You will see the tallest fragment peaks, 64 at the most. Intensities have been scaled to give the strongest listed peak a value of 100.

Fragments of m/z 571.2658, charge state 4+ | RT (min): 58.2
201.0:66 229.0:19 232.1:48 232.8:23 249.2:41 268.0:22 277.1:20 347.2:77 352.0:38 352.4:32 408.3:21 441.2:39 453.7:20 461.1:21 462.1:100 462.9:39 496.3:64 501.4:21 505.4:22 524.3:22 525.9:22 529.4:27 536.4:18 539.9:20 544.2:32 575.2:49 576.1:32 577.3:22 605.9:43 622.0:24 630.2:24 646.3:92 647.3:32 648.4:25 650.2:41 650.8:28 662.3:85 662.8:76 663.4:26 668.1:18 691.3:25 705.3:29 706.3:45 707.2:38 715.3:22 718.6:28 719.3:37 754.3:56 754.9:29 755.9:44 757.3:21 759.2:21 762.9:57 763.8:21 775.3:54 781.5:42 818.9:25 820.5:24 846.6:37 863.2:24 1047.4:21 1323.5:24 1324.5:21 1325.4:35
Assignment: LYMEARPM[+15.9949]EEGLAEAIDDGR
Chance of being right: 75%
Close rivals: LYM[+15.9949]EARPMEEGLAEAIDDGR 20%
Source protein: Elongation factor 2 (LOS1, Q9ASR1); Residues: 587-606; Taxon: Arabidopsis thaliana
Interpreted peaks for the first candidate: 232.1 (y2 +GR); 347.2 (y3 +D); 462.1 (y4 +D); 575.2 (y5 +I); 646.3 (y6 +A); 775.3 (y7 +E); 277.1 (b2 +LY); 408.3 (b3 +M); 1323.5 (b11); 662.3 (b11++); 754.3 (b13++ +LA); 818.9 (b14++ +E); 757.3 (y7-H2O); 249.2 (a2); 647.3 (y6 iso1); 1324.5 (b11 iso1)

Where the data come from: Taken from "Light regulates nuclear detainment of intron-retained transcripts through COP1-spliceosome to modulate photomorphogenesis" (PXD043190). Origin (species): Arabidopsis thaliana. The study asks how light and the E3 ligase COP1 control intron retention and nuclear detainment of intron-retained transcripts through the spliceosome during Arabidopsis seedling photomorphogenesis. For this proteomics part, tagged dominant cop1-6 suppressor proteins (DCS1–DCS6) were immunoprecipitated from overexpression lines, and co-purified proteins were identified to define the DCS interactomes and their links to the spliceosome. Recorded for this sample: genotype: DCS6 overexpression (YFP tag); treatment: immunoprecipitation bait DCS6 (YFP tag). Digestion was done with trypsin. For these measurements the instrument was Orbitrap Fusion and fragmentation was done by HCD. Fragments were measured at unit resolution, so match them within 0.5 m/z.